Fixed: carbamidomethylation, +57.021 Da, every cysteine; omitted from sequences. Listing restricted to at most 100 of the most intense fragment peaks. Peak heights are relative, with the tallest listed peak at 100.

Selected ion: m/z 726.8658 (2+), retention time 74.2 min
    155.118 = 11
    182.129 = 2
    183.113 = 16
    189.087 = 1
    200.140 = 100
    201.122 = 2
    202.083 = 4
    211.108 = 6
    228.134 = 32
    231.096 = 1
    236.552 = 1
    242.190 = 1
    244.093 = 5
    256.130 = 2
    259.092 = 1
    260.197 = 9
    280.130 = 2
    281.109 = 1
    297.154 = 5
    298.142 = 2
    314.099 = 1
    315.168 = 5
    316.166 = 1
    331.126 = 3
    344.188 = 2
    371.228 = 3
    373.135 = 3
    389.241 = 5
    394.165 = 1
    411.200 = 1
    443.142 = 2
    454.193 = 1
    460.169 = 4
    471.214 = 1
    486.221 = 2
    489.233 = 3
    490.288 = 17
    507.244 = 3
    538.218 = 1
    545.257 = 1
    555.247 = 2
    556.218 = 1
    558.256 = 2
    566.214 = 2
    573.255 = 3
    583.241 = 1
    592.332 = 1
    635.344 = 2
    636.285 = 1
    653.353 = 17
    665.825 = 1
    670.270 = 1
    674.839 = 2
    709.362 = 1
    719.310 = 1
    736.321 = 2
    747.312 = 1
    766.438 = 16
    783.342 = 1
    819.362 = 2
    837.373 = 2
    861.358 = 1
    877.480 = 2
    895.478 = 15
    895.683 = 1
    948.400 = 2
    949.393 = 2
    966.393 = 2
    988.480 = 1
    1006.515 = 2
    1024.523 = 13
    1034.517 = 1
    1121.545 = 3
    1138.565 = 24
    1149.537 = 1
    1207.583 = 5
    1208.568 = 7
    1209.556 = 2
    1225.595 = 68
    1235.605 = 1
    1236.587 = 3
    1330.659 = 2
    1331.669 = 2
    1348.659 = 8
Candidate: NLSNEELYTELK 99%
PTMs: none | Error: +1.8 ppm | From protein: LEM domain-containing protein (RvY_10517-1, A0A1D1VFF4) | Position in protein: 9-20 | Species: Ramazzottius varieornatus | Order taken from the database: N1-L2, L11-K12
Identified fragments: 260.197 is y(2) | 389.241 is y(3) | 490.288 is y(4) | 653.353 is y(5) | 766.438 is y(6) | 895.478 is y(7) | 1024.523 is y(8) | 1138.565 is y(9) | 1225.595 is y(10) | 228.134 is b(2) | 315.168 is b(3) | 558.256 is b(5) | 371.228 is y(3)-H2O | 635.344 is y(5)-H2O | 1006.515 is y(8)-H2O | 1121.545 is y(9)-NH3 | 1207.583 is y(10)-H2O | 1208.568 is y(10)-NH3 | 211.108 is b(2)-NH3 | 297.154 is b(3)-H2O | 298.142 is b(3)-NH3 | 411.200 is b(4)-H2O | 670.270 is b(6)-NH3 | 200.140 is a(2) | 183.113 is internal LS-H2O | 201.122 is internal LS | 202.083 is internal SN | 231.096 is internal TE | 244.093 is internal NE | 259.092 is internal EE | 331.126 is internal SNE | 373.135 is internal NEE | 394.165 is internal YTE | 460.169 is internal SNEE | 486.221 is internal NEEL | 507.244 is internal ELYT

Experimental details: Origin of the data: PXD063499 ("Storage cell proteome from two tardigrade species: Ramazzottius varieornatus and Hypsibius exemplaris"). Organisms in this study: Ramazzottius varieornatus and Hypsibius exemplaris. Protease used: trypsin. Acquired on Orbitrap Exploris 480 with HCD.